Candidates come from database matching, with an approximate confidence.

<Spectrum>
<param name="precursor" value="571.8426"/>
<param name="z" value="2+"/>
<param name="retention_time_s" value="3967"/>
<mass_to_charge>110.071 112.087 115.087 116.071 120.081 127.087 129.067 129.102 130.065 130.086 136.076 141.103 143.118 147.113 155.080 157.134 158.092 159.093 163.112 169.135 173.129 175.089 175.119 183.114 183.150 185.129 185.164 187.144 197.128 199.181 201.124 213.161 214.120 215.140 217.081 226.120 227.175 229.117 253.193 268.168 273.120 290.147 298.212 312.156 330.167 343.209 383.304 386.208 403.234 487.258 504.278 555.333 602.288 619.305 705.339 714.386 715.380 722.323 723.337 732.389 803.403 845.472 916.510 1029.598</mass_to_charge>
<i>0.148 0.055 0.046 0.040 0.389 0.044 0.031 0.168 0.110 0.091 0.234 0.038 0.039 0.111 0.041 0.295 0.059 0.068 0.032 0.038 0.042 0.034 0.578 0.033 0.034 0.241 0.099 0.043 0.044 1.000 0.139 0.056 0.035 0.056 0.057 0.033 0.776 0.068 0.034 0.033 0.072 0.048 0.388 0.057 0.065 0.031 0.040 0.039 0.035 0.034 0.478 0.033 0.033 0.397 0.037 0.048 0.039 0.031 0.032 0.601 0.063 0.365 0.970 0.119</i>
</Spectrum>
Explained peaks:
m/z 175.119: y1 +R
m/z 290.147: y2 +D
m/z 403.234: y3 +L
m/z 504.278: y4 +T
m/z 619.305: y5 +D
m/z 732.389: y6 +L
m/z 845.472: y7 +L
m/z 916.510: y8 +A
m/z 1029.598: y9 +L
m/z 227.175: b2 +LL
m/z 298.212: b3 +A
m/z 158.092: y1-NH3
m/z 273.120: y2-NH3
m/z 386.208: y3-NH3
m/z 199.181: a2
m/z 157.134: internal LA-CO
m/z 185.129: internal LA
m/z 187.144: internal TL-CO
m/z 197.128: internal TL-H2O
m/z 201.124: internal LD-CO
m/z 215.140: internal TL
m/z 217.081: internal DT
m/z 229.117: internal LD
m/z 312.156: internal LDT-H2O
m/z 330.167: internal LDT
m/z 112.087: R-NH3 immonium
Putative peptide: LLALLDTLDR
Confidence in the match: 0.99
Lower-ranked matches: none close
PTMs: none | Monoisotopic mass: 1141.6707 Da | Mass error: -0.0 ppm | Explained intensity: 74% | Bond coverage: 9 of 9 | From protein: Serine/threonine-protein phosphatase 2A activator (PTPA, Q28717) | Residues: 77-86

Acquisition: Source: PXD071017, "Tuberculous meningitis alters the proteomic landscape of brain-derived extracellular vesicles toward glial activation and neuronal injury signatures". Biological source: Oryctolagus cuniculus. Brain tissue EVs isolated by differential centrifugation and size exclusion chromatography; SDS solubilization, trypsin/LysC digestion, C18 desalting; nanoLC-MS/MS on Orbitrap Exploris 240, 110 min gradient, label-free. Sample conditions: material: brain-derived extracellular vesicles. Enzymatic digestion was performed using trypsin. Run on Orbitrap Exploris 240.